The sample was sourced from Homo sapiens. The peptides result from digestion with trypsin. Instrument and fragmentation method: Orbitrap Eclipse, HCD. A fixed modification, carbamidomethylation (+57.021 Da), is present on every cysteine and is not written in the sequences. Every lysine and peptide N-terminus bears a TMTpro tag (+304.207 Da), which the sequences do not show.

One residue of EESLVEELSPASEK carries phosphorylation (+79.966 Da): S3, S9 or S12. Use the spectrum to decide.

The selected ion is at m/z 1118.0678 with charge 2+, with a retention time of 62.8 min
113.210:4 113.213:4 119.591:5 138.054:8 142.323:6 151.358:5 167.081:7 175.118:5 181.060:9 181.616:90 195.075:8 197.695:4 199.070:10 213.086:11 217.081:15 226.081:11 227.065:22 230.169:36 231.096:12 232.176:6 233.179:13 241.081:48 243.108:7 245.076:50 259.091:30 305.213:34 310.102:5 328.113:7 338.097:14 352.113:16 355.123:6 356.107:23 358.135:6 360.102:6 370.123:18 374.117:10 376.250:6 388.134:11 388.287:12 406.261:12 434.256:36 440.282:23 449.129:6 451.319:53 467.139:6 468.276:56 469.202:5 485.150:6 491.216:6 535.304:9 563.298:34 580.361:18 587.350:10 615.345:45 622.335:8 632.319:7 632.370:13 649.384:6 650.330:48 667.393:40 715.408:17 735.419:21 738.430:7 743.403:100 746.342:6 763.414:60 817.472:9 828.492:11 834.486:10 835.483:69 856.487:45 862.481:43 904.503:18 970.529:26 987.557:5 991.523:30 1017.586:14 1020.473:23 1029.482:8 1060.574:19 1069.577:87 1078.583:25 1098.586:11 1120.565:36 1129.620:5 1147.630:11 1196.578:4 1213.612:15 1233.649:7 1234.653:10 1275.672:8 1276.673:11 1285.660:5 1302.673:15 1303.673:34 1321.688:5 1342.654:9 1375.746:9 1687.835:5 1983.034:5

The site of modification is S9; the peptide is EESLVEELS[Phospho]PASEK. Agreement with y3+ at 667.393, y4+ at 738.430 and y5+ at 835.483 is found for S9 but not for S12. Agreement with b3+ at 650.330, b4+ at 763.414 and b5+ at 862.481 is found for S9 but not for S3.

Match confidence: very strong, 99%
Peak assignments: 835.483: y5+, 763.414: b4+, 451.319: y1+, 650.330: b3+, 862.481: b5+, 667.393: y3+, 434.256: b1+, 1120.565: b7+, 563.298: b2+, 305.213: cleaved tag, 991.523: b6+, 735.419: a4+, 904.503: y6-H3PO4+, 580.361: y2+, 1302.673: b9-H3PO4+, 1017.586: y7-H3PO4+, 406.261: a1+, 1276.673: y9-H3PO4+ 13C, 1234.653: b8+ 13C, 834.486: a5+, 535.304: a2+, 817.472: y5-H2O+, 622.335: a3+, 1275.672: y9-H3PO4+, 738.430: y4+, 632.319: b3-H2O+, 1233.649: b8+, 649.384: y3-H2O+